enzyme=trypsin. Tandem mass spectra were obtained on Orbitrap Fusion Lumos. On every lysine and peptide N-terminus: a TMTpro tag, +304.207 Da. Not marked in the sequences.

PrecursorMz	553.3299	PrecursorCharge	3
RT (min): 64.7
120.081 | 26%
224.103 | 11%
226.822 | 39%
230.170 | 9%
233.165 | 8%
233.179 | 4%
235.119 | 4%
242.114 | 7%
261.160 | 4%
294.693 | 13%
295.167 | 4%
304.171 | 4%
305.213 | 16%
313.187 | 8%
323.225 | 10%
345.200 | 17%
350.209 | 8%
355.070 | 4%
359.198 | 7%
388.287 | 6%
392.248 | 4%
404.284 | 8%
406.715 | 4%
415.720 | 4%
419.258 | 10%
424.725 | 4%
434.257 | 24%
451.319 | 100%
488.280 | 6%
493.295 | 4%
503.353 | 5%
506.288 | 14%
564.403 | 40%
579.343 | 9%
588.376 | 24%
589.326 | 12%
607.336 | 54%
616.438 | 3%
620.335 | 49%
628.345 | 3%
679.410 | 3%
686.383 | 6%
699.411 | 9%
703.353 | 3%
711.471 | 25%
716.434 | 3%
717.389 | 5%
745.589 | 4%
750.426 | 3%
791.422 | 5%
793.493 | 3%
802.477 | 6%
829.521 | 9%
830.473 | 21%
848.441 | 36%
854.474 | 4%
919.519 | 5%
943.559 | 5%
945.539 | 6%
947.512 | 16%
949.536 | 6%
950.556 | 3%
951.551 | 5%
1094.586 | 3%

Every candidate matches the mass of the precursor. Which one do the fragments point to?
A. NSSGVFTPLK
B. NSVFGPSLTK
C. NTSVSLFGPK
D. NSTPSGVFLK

Candidate D. Matches among the b and y ions: 5 for A, 3 for B, 3 for C and 10 for D.

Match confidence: secure
Peak labels: 451.319 -> y1, 564.403 -> y2, 711.471 -> y3, 419.258 -> b1, 506.288 -> b2, 607.336 -> b3, 791.422 -> b5, 848.441 -> b6, 947.512 -> b7, 1094.586 -> b8, 488.280 -> b2-H2O, 589.326 -> b3-H2O, 686.383 -> b4-H2O, 579.343 -> a3, 919.519 -> a7, 224.103 -> int(PSG-H2O), 233.165 -> int(FL-CO), 242.114 -> int(PSG), 261.160 -> int(FL), 120.081 -> immonium F, 305.213 -> cleaved tag